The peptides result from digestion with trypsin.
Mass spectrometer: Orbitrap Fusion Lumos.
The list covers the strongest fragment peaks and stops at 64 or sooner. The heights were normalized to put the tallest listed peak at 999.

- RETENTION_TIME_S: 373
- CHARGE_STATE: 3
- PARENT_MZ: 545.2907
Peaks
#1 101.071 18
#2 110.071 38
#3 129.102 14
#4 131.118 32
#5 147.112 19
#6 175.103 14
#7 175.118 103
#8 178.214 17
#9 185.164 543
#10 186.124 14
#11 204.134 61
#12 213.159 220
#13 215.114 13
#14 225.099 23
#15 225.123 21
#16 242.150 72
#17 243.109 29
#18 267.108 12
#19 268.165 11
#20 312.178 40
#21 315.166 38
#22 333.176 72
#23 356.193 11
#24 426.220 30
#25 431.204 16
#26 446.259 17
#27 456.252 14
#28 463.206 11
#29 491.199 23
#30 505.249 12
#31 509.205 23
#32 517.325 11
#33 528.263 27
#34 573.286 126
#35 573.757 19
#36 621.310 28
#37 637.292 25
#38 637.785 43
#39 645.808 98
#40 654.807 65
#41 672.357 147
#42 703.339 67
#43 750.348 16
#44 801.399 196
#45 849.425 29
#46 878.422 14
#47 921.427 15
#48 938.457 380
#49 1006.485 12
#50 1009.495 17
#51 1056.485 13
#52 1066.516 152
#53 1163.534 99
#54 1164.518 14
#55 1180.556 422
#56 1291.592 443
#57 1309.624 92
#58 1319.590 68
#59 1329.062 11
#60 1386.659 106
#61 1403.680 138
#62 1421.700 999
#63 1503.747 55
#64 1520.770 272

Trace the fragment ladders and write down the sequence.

For the precursor at m/z 545.2907 in charge state 3+, the neutral mass is 1632.850 Da.

The y ions, taken from the C-terminus, build up from water plus a proton (19.018):
y1 175.118: +156.100 = R
y2 312.178: +137.060 = H
y3 426.220: +114.042 = N
y4 573.286: +147.066 = F
y5 672.357: +99.071 = V
y6 801.399: +129.042 = E
y7 938.457: +137.058 = H
y8 1009.495: +71.038 = A
y9 1066.516: +57.021 = G
y10 1180.556: +114.040 = N
y12 1421.700: +241.144 = a gap that may be L/I + Q (this step gives no order)
y13 1520.770: +99.070 = V
From the final y ion to the whole peptide (MH+): 113.09 = L/I

What the steps support is LV[gap 241.144]NGAHEVFNHR; they leave the rest open. Read L as L or I.

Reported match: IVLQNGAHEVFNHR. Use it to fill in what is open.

241.144 = LQ (calculated 241.143)
Total: 1632.848 Da calculated, 1632.850 Da from the precursor.

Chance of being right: 0.99
Labelled peaks:
101.071 imm Q
110.071 imm H
175.118 y(1)
185.164 a(2)
213.159 b(2)
215.114 int QN-CO
242.150 int LQ
243.109 int QN
267.108 int HE
312.178 y(2)
356.193 int LQN
426.220 y(3)
505.249 y(8)(2+)
573.286 y(4)
645.808 y(11)-H2O(2+)
654.807 y(11)(2+)
672.357 y(5)
801.399 y(6)
921.427 y(7)-NH3
938.457 y(7)
1009.495 y(8)
1066.516 y(9)
1163.534 y(10)-NH3
1180.556 y(10)
1291.592 y(11)-NH3
1403.680 y(12)-H2O
1421.700 y(12)
1503.747 y(13)-NH3
1520.770 y(13)